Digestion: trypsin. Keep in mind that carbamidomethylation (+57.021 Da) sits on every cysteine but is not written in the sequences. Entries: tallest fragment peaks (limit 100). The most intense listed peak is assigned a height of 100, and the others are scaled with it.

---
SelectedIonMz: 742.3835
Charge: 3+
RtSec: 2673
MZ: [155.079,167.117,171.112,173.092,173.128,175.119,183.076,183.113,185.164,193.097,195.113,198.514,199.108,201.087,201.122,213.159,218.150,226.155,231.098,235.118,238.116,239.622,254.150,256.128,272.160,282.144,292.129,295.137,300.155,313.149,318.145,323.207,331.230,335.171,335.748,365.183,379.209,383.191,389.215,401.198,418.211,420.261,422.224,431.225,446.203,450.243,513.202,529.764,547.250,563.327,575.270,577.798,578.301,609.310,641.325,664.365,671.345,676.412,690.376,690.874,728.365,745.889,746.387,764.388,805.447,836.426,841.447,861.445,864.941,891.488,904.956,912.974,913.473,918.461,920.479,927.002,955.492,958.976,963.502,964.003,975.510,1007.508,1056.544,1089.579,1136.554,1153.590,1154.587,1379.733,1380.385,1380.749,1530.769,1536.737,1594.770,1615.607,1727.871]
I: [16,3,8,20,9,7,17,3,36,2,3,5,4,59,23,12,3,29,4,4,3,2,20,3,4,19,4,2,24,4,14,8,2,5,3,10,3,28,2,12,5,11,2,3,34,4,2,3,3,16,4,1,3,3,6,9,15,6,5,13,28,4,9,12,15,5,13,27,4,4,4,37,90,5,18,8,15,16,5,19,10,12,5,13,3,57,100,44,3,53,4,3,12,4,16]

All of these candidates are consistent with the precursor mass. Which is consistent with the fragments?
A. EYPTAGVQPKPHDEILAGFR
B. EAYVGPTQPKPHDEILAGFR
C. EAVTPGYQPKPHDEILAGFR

C

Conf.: 99%
Fragment matches: y10 = 1154.587, b2 = 201.087, y12 = 1379.733, y16^2 = 912.974, internal PGYQ = 446.203, b4-18 = 383.191, b3 = 300.155, a2 = 173.092, b3-18 = 282.144, y8 = 920.479, b2-18 = 183.076, y15 = 1727.871, y5 = 563.327, internal PGYQPK = 671.345, y7 = 805.447, internal PGY = 318.145, b4 = 401.198, internal PKP = 323.207, y1 = 175.119, y6 = 676.412, y12^2 = 690.376, y17^2 = 963.502, a3 = 272.160, y13-17^2 = 745.889, y4 = 450.243, y3 = 379.209, internal TPG = 256.128, internal TPG-18 = 238.116, internal LAGF = 389.215, y10^2 = 577.798